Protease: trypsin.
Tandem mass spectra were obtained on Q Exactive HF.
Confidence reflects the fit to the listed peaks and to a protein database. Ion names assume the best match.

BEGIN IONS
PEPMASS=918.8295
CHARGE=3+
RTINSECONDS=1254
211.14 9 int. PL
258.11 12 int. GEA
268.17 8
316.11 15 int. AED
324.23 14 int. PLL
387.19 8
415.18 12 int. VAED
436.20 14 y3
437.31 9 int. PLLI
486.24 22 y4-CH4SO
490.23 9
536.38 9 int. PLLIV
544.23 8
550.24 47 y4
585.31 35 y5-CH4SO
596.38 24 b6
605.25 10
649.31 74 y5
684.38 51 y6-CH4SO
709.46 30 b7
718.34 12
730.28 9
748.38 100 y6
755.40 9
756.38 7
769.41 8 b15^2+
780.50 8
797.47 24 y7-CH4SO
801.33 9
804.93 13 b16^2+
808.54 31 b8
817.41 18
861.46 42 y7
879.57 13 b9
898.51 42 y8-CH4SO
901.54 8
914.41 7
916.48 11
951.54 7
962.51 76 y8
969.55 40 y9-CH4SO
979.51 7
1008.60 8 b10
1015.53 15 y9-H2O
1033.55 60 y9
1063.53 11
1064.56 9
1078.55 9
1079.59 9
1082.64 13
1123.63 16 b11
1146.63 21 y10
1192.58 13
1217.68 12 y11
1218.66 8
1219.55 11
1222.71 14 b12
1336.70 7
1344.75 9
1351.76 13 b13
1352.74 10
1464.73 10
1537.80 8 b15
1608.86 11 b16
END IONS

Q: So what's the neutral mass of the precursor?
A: The neutral mass is 2753.467 Da, from (m/z − 1.00728) × 3.

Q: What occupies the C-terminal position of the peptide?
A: Residue: arginine (R).

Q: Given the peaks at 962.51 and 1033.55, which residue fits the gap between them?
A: The distance between the peaks is 71.04, which fits the residue mass of alanine (A), 71.04.

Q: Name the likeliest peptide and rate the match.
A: SGKPLLIVAEDVEGEALATLVVNNM[+15.9949]R
Reliability: firm

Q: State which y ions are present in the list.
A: y3, y4, y5, y6, y7, y8, y9, y10 and y11.

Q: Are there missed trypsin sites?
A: Missed sites: 0.

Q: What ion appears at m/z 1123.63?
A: The peak at m/z 1123.63 is assigned to b11, which represents the first 11 residues (SGKPLLIVAED), charge 1+.